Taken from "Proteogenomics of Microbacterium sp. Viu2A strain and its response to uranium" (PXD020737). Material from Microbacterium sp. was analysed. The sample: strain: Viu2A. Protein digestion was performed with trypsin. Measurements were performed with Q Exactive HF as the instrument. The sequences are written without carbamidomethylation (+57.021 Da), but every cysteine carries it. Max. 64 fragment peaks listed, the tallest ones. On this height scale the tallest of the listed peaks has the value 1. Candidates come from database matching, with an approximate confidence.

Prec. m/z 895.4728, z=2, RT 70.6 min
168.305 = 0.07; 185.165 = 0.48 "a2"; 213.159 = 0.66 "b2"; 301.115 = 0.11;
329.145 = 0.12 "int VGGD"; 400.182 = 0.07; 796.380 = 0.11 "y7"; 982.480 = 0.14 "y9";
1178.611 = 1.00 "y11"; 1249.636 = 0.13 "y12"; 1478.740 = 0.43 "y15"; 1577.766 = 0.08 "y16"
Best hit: VLVGGDAPVSVQSMTTTK, strong
PTMs: none; Formula: C76H132N20O27S; Theoretical neutral mass: 1788.9292 Da; Precursor mass error: +1.1 ppm; From protein: Flavodoxin-dependent (E)-4-hydroxy-3-methylbut-2-enyl-diphosphate synthase (ispG, A0ACD4B218); Location: 29-46; Precursor neutral mass: 1788.931 Da; Residues the ladder does not order: V1-L2, G4-D6, P8-V9, S10-V11, Q12-K18